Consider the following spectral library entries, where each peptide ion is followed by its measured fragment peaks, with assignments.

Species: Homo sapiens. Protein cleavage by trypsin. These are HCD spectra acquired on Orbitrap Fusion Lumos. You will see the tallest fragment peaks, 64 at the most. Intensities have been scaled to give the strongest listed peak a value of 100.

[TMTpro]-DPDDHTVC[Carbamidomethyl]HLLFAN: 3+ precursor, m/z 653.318
110.07	45 <Imm-H>
120.08	21 <Imm-F>
175.12	12
178.41	50
178.41	9
187.07	11 <y2-NH3>
191.12	11 <FA-CO internal>
204.10	16 <y2>
219.11	10 <FA internal>
233.16	8 <LF-CO internal>
261.16	6 <LF internal>
270.10	8 <C[Carbamidomethyl]H-CO internal>
298.10	6 <C[Carbamidomethyl]H internal>
323.23	5
361.66	5
411.18	7 <C[Carbamidomethyl]HL internal>
420.24	69 <b1>
428.71	5
432.22	23
442.71	10 <b5^2>
445.87	12
451.32	5
451.88	66
461.21	48
467.70	10
471.22	5
481.69	14
484.23	11 <b6-H2O^2>
489.57	15
493.23	21 <b6^2>
498.90	18
524.24	7
533.33	10
533.76	14 <b7-H2O^2>
538.23	12
542.77	15 <b7^2>
577.28	16
608.78	13
611.30	6
613.78	11 <b8-H2O^2>
622.78	70 <b8^2>
632.32	26 <b3>
645.81	21
646.41	8
668.31	9
677.31	48
682.30	18 <b9-H2O^2>
691.31	100 <b9^2>
733.85	11
747.35	33 <b4>
759.49	6
773.42	19
804.39	13 <b11^2>
825.32	6
874.52	18
884.41	6 <b5>
962.38	6
1084.52	9 <b7>
1143.60	8
1144.60	20
1145.60	22
1148.61	16
1150.61	23
1244.55	9 <b8>
Estimated confidence: 0.99